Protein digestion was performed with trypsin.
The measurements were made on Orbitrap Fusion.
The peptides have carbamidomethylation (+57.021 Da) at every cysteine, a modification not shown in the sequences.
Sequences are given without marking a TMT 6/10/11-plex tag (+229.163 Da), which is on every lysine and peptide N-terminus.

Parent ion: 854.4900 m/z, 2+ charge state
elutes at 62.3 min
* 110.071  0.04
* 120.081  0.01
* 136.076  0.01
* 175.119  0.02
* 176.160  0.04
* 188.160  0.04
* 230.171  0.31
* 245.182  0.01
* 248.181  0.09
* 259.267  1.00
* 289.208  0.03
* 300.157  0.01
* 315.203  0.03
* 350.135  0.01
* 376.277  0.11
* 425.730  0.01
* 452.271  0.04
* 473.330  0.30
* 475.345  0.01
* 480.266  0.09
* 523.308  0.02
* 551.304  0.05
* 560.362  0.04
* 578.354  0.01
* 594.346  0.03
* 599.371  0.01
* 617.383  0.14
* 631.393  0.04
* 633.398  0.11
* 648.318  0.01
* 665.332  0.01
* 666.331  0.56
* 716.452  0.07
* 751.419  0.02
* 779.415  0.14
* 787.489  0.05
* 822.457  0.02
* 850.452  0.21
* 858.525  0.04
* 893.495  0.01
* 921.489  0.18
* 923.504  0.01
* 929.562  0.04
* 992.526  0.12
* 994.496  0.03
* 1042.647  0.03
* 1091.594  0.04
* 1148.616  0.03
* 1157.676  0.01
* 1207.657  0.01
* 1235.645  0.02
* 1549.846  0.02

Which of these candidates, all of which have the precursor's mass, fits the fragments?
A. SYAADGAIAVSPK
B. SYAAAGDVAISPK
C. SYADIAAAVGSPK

C, peptide SYADIAAAVGSPK. Per candidate, the matched b and y ions number 8 for A, 8 for B and 20 for C.

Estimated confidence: 99%
Labelled peaks: 136.076 [immonium Y], 230.171 [tag ion], 289.208 [a1], 300.157 [ADI internal], 350.135 [YAD internal], 376.277 [y1], 452.271 [a2], 473.330 [y2], 480.266 [b2], 523.308 [a3], 551.304 [b3], 560.362 [y3], 599.371 [y4-18], 617.383 [y4], 648.318 [b4-18], 666.331 [b4], 716.452 [y5], 751.419 [a5], 779.415 [b5], 787.489 [y6], 822.457 [a6], 850.452 [b6], 858.525 [y7], 893.495 [a7], 921.489 [b7], 929.562 [y8], 992.526 [b8], 1042.647 [y9], 1091.594 [b9], 1148.616 [b10], 1157.676 [y10], 1207.657 [a11], 1235.645 [b11]